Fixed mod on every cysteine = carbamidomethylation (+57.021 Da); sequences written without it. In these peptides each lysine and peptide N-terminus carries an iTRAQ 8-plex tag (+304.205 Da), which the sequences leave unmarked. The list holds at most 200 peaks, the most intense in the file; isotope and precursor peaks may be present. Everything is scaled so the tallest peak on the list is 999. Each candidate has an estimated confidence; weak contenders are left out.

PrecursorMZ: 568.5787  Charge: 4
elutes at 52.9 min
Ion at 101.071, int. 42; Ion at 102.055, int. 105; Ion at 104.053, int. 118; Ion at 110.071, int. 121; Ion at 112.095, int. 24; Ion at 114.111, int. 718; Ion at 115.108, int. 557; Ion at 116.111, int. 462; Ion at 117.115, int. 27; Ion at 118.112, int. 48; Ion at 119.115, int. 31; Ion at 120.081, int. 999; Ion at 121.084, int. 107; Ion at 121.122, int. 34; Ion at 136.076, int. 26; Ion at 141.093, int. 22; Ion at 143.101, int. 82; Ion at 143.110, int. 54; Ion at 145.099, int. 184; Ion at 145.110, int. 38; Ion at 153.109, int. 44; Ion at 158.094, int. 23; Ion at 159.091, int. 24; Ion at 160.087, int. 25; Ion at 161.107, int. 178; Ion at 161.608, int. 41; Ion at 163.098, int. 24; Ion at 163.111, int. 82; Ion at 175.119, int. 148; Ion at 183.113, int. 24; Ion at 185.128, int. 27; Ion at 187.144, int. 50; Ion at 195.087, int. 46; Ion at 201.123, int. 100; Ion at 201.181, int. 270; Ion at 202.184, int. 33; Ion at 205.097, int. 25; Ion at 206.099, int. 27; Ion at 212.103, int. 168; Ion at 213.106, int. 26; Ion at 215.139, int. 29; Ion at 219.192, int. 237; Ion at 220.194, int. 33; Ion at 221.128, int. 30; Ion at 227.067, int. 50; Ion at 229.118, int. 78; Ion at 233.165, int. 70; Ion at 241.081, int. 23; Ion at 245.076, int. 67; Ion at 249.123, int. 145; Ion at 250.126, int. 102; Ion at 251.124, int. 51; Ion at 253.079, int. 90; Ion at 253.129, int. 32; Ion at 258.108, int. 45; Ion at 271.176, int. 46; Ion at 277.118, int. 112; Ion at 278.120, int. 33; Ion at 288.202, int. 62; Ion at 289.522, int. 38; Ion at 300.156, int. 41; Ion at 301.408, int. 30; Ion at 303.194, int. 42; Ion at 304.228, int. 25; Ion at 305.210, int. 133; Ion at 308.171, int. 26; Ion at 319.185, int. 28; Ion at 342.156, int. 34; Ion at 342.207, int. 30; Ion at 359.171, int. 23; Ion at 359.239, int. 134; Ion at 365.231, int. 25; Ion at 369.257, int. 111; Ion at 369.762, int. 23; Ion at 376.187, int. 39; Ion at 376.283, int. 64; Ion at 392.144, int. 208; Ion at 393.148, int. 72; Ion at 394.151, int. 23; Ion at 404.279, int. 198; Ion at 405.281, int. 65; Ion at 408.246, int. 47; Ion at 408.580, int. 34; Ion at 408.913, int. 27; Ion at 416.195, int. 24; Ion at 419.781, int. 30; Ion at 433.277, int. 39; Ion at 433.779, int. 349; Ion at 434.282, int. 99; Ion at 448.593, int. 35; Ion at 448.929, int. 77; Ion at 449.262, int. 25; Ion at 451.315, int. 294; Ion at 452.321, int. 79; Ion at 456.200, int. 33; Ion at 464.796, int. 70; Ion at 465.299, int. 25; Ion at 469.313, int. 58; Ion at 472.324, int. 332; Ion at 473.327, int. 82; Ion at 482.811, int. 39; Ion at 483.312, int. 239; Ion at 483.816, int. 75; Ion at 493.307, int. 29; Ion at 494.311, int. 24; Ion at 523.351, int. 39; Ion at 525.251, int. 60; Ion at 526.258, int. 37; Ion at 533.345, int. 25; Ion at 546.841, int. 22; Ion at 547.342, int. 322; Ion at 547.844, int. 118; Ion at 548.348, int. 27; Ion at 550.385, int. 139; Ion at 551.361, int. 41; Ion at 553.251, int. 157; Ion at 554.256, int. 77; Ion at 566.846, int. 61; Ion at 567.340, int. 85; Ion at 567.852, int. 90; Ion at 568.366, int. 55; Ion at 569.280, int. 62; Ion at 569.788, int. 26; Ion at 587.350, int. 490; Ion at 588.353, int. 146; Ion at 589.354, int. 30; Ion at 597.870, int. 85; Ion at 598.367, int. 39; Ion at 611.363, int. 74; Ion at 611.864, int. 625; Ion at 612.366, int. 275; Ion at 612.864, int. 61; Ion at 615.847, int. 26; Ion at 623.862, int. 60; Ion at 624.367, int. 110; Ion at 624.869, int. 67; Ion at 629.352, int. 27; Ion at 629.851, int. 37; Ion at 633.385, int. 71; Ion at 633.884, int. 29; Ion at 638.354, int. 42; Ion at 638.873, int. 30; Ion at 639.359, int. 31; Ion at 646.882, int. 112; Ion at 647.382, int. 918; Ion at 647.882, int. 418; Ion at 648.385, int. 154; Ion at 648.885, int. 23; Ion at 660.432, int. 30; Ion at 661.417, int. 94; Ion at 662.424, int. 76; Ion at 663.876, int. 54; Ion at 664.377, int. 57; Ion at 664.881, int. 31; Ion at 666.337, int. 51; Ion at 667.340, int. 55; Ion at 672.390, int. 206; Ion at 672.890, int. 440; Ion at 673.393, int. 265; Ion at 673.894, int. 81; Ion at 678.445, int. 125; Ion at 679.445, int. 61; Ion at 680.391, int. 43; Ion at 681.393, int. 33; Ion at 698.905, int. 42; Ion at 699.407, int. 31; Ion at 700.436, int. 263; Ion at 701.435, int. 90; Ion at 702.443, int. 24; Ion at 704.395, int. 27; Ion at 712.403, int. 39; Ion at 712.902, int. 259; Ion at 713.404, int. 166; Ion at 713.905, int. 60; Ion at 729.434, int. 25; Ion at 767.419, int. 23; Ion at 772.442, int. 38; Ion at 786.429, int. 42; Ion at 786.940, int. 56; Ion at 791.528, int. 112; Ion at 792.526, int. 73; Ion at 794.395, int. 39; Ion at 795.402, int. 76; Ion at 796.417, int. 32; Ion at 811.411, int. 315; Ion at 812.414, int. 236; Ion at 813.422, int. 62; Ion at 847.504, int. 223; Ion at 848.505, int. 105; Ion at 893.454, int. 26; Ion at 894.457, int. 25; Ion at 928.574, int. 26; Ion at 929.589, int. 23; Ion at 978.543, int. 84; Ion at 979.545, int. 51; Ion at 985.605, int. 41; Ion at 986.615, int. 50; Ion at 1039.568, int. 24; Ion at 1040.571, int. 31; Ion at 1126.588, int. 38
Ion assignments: 175.119 -> y1 +R | 288.202 -> y2 +L | 359.239 -> y3 +A | 472.324 -> y4 +L | 587.350 -> y5 +D | 700.436 -> y6 +I | 847.504 -> y7 +F | 978.543 -> y8 +M | 369.257 -> b1(2+) +K | 433.779 -> b2(2+) +E | 483.312 -> b3(2+) +V | 547.342 -> b4(2+) +Q | 611.864 -> b5(2+) +E | 647.382 -> b6(2+) +A | 712.902 -> b7(2+) +M | 786.429 -> b8(2+) +F | 158.094 -> y1-NH3 | 271.176 -> y2-NH3 | 342.207 -> y3-NH3 | 638.873 -> b6-NH3(2+) | 704.395 -> b7-NH3(2+) | 1040.571 -> b13-NH3(2+) | 185.128 -> internal LA | 201.123 -> internal EV-CO | 229.118 -> internal EV | 258.108 -> internal QE | 300.156 -> internal DLA | 376.187 -> internal FID | 101.071 -> immonium Q | 102.055 -> immonium E | 104.053 -> immonium M | 305.210 -> whole tag | 114.111 -> reporter | 115.108 -> reporter | 116.111 -> reporter | 117.115 -> reporter | 118.112 -> reporter | 119.115 -> reporter | 121.122 -> reporter | 369.762 -> b1(2+) iso1 | 434.282 -> b2(2+) iso1 | 473.327 -> y4 iso1 | 483.816 -> b3(2+) iso1 | 547.844 -> b4(2+) iso1 | 548.348 -> b4(2+) iso2 | 588.353 -> y5 iso1 | 589.354 -> y5 iso2 | 612.366 -> b5(2+) iso1 | 612.864 -> b5(2+) iso2 | 647.882 -> b6(2+) iso1 | 648.385 -> b6(2+) iso2 | 648.885 -> b6(2+) iso3 | 701.435 -> y6 iso1 | 702.443 -> y6 iso2 | 713.404 -> b7(2+) iso1 | 713.905 -> b7(2+) iso2 | 848.505 -> y7 iso1 | 979.545 -> y8 iso1
Potential peptides:
1) KEVQEAMFIDLALR 99%
PTMs: only the fixed ones
Share of listed intensity explained: 47%
Bond coverage: 13 of 13
Measured neutral mass: 2270.286 Da

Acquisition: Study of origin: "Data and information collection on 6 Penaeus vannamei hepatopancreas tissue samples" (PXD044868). The sample was prepared from Penaeus vannamei. Sample details: material: hepatopancreas; treatment: white spot syndrome virus infection; time: 12 h post infection. The proteins were cleaved with trypsin. Instrument | Q Exactive HF.